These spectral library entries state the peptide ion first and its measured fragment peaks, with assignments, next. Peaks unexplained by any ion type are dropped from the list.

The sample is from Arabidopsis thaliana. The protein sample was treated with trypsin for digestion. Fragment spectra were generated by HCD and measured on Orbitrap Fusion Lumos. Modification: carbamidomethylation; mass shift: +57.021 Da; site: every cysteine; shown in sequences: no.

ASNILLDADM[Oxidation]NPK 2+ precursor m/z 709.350
129.1021	232	y(1)-H2O
147.1117	269	y(1)
244.1659	388	y(2)
256.0931	528	b(3)-NH3
273.1201	817	b(3)
341.1812	237	y(3)-NH3
358.2080	482	y(3)
386.2054	604	b(4)
499.2851	204	b(5)
505.2438	234	y(4)
742.3420	196	y(7)-CH4SO
806.3376	473	y(7)
855.4247	440	y(8)-CH4SO
919.4205	770	y(8)
968.5028	320	y(9)-CH4SO
1032.5057	999	y(9)
Chance of being right: 0.99